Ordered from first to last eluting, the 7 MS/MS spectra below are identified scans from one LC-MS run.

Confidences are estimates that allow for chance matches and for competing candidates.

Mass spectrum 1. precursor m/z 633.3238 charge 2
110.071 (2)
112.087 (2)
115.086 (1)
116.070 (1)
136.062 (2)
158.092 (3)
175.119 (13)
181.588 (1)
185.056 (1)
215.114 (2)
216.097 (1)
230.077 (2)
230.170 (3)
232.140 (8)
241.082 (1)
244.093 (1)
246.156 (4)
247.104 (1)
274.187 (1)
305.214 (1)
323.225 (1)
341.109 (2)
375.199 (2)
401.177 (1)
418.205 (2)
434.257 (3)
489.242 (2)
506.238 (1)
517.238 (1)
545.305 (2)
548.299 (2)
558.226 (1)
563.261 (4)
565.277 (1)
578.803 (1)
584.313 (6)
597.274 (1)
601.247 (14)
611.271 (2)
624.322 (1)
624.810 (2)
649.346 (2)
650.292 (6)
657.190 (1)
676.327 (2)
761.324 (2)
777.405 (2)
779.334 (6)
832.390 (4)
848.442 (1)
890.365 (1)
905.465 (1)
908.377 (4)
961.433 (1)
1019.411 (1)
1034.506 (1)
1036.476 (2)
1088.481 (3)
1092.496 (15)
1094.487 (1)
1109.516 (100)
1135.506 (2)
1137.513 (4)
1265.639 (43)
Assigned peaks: 175.12 y1 | 232.14 y2 | 418.21 y4 | 489.24 y5 | 832.39 y8 | 434.26 b1 | 548.30 b2 | 649.35 b3 | 777.41 b4 | 848.44 b5 | 905.47 b6 | 1034.51 b7 | 158.09 y1-NH3 | 215.11 y2-NH3 | 401.18 y4-NH3 | 624.32 parent-H2O++ | 624.81 parent-NH3++ | 1265.64 parent | 112.09 immonium R-NH3 | 305.21 cleaved tag
Interpretation: (+304.21)-ENTQAGEGR - high, 99%
Error: -0.1 ppm
Matched intensity: 31%
Protein match: Golgi apparatus protein 1 (Glg1, Q61543)
Precursor neutral mass: 1264.633 Da

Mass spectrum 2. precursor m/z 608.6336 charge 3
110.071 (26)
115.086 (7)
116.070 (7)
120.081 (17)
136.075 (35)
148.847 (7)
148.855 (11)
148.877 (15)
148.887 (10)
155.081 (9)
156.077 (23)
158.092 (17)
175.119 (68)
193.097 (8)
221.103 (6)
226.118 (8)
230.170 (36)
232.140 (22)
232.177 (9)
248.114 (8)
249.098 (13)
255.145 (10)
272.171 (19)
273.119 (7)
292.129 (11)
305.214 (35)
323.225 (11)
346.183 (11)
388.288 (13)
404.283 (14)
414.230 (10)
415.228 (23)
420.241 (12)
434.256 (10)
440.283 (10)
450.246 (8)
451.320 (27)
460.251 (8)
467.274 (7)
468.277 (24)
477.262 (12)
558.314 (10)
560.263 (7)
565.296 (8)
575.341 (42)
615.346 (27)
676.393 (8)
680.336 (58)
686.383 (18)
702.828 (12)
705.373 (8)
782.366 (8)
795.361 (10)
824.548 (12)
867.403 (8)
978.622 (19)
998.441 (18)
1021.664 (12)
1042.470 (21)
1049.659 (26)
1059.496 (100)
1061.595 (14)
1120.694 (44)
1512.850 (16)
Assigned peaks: 175.12 y1 | 272.17 y2 | 575.34 y4 | 560.26 y9++ | 702.83 y12++ | 420.24 b1 | 477.26 b2 | 705.37 b4 | 158.09 y1-NH3 | 255.15 y2-NH3 | 558.31 y4-NH3 | 120.08 immonium F | 305.21 cleaved tag
Interpretation: (+304.21)-N(+0.98)GLDQGDEDFRPR - high, 99%
Error: +1.1 ppm
Matched intensity: 23%
Precursor neutral mass: 1822.879 Da

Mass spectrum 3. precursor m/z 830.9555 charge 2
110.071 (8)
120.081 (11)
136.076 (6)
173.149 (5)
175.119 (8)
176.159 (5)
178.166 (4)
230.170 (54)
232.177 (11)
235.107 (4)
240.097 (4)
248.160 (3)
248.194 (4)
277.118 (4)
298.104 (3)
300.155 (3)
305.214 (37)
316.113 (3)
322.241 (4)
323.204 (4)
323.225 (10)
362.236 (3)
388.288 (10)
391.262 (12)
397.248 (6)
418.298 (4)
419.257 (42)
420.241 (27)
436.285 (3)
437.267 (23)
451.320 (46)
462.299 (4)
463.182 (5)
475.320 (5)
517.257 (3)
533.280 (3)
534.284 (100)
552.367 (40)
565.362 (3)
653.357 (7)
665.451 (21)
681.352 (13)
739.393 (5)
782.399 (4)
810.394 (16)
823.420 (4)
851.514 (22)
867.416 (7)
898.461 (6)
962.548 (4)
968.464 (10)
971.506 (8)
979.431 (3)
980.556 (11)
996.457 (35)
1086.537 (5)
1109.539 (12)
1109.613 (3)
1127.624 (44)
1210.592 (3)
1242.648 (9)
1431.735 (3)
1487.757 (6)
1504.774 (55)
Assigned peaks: 451.32 y1 | 552.37 y2 | 665.45 y3 | 851.51 y5 | 980.56 y6 | 1127.62 y7 | 1242.65 y8 | 419.26 b1 | 534.28 b2 | 681.35 b3 | 810.39 b4 | 867.42 b5 | 996.46 b6 | 1109.54 b7 | 1210.59 b8 | 962.55 y6-H2O | 1109.61 y7-H2O | 517.26 b2-NH3 | 979.43 b6-NH3 | 391.26 a1 | 653.36 a3 | 782.40 a4 | 968.46 a6 | 277.12 FE internal | 298.10 EGE-H2O internal | 300.16 GEI internal | 316.11 EGE internal | 463.18 FEGE internal | 120.08 immonium F | 305.21 cleaved tag
Interpretation: (+304.21)-NN(+0.98)FEGEITK(+304.21) - high, 98%
Error: -0.0 ppm
Matched intensity: 62%
Protein match: Protein disulfide-isomerase (P4hb, P09103)
Precursor neutral mass: 1659.896 Da

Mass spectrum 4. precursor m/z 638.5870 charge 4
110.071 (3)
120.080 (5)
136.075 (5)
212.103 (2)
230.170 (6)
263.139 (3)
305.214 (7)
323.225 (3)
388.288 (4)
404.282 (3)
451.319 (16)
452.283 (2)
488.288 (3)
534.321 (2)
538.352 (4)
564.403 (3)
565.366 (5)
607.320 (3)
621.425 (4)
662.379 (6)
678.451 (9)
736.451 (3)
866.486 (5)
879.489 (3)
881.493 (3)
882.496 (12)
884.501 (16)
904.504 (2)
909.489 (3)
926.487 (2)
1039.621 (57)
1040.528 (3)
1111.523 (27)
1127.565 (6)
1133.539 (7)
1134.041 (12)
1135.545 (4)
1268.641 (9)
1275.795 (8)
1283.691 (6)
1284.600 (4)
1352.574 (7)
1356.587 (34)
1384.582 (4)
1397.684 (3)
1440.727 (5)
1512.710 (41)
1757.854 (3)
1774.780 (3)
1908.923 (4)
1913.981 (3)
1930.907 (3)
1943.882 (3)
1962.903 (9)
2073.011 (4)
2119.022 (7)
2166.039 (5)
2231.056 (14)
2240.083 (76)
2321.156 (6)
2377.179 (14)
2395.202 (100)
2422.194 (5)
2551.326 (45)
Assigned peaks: 451.32 y1 | 564.40 y2 | 621.43 y3 | 736.45 y4 | 1039.62 y6 | 1283.69 y8 | 534.32 b3 | 662.38 b4 | 926.49 b6 | 1040.53 b7 | 1268.64 b9 | 1397.68 b10 | 1512.71 b11 | 1930.91 b14 | 2551.33 parent | 120.08 immonium F | 305.21 cleaved tag
Interpretation: (+304.21)-AGTQIENIDEDFRDGLK(+304.21) with a sodium ion in place of a proton (+21.982 Da); the site is not settled - fairly high, 90%
Protein match: Alpha-actinin-4 (Actn4, P57780)
Precursor neutral mass: 2550.319 Da

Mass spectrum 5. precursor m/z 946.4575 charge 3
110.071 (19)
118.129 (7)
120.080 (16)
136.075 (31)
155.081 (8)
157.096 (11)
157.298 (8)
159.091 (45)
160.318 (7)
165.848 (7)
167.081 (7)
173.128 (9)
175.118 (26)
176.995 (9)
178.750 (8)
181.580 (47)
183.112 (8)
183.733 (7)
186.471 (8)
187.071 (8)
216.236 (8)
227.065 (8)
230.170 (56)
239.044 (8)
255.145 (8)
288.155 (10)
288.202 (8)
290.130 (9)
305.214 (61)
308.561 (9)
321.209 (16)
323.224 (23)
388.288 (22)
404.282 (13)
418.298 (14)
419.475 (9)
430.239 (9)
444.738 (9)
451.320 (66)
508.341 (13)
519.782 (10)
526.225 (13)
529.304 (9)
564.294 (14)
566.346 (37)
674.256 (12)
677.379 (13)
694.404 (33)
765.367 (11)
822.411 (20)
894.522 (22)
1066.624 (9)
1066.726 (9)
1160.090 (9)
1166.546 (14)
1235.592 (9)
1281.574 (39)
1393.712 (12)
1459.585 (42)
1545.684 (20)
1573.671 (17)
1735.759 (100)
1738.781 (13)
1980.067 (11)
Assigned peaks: 451.32 y1 | 566.35 y2 | 694.40 y3 | 894.52 y5 | 822.41 b6 | 1166.55 b9 | 1281.57 b10 | 1573.67 b12 | 677.38 y3-NH3 | 1545.68 a12 | 120.08 immonium F | 136.08 immonium Y | 159.09 immonium W | 305.21 cleaved tag
Interpretation: FREFLETQDDYEPSWSLQDK(+304.21) - fairly high, 90%
Error: -0.3 ppm
Matched intensity: 37%
Protein match: ADP-ribosylation factor GTPase-activating protein 1 (Arfgap1, Q9EPJ9)
Precursor neutral mass: 2836.351 Da

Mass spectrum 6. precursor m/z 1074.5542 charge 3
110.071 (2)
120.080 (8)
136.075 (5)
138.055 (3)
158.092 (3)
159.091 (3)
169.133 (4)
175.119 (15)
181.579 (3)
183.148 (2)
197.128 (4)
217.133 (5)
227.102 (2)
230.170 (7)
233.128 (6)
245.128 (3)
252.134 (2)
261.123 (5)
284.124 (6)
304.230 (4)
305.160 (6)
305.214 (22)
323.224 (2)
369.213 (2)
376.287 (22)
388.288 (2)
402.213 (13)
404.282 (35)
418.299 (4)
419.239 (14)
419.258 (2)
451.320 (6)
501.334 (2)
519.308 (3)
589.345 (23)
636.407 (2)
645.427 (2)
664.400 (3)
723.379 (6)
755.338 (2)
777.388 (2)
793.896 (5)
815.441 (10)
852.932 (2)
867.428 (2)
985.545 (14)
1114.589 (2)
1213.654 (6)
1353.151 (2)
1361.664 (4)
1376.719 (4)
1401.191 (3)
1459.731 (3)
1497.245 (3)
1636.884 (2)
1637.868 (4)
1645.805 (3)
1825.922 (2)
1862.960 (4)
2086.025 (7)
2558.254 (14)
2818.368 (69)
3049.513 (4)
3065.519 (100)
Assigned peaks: 175.12 y1 | 419.24 y3 | 589.35 y5 | 815.44 y7 | 985.55 y9 | 1114.59 y10 | 1213.65 y11 | 1376.72 y12 | 1636.88 y14 | 2086.03 y18 | 2558.25 y22 | 2818.37 y24 | 404.28 b1 | 501.33 b2 | 664.40 b3 | 158.09 y1-NH3 | 305.16 y2-NH3 | 402.21 y3-NH3 | 376.29 a1 | 636.41 a3 | 169.13 PV-CO internal | 197.13 PV internal | 217.13 PF-CO internal | 227.10 PE internal | 233.13 PY-CO internal | 245.13 PF internal | 261.12 PY internal | 284.12 PEG internal | 120.08 immonium F | 136.08 immonium Y | 305.21 cleaved tag
Interpretation: (+304.21)-VPYPVFESNPEFLYVEGLPEGIPFR with a sodium ion in place of a proton (+21.982 Da); the site is not settled - fairly high, 90%
Protein match: General transcription factor II-I (Gtf2i, Q9ESZ8)
Precursor neutral mass: 3220.641 Da

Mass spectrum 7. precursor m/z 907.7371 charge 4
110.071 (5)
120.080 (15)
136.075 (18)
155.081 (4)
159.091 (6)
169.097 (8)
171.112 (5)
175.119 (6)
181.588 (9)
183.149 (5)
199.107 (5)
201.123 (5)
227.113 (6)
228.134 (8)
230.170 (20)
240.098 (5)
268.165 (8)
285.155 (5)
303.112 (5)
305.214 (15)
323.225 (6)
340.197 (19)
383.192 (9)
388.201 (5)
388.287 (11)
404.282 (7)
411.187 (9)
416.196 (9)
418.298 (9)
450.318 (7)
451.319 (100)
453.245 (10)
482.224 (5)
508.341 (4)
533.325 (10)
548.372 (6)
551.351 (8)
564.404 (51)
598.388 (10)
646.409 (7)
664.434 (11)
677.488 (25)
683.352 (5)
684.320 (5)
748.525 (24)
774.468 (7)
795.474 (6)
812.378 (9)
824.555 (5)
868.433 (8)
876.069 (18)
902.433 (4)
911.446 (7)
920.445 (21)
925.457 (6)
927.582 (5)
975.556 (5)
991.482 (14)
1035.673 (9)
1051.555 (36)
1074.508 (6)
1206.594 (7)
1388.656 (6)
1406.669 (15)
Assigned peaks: 451.32 y1 | 564.40 y2 | 677.49 y3 | 748.53 y4 | 1035.67 y7 | 171.11 b2 | 228.13 b3 | 285.16 b4 | 416.20 b5 | 683.35 b8 | 868.43 b10 | 925.46 b11 | 1406.67 b16 | 1388.66 b16-H2O | 388.20 a5 | 155.08 PG internal | 169.10 AP internal | 199.11 PT internal | 201.12 IS internal | 268.17 PGL internal | 303.11 GGGM internal | 383.19 PAVD internal | 411.19 PPTD internal | 453.25 PGLGQ internal | 482.22 PPTDA internal | 136.08 immonium Y | 305.21 cleaved tag
Interpretation: LGGGMPGLGQGPPTDAPAVDTAEQVYISSLALLK(+304.21) - fairly high, 90%
Error: +0.1 ppm
Matched intensity: 52%
Protein match: 26S proteasome non-ATPase regulatory subunit 14 (Psmd14, O35593)
Precursor neutral mass: 3626.919 Da

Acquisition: Species: Mus musculus. Conditions of this sample: material: chondrocytes; extract: total protein (unenriched); fraction: 06. Enzymatic digestion was performed using trypsin. Measurements were performed with Orbitrap Fusion Lumos as the instrument.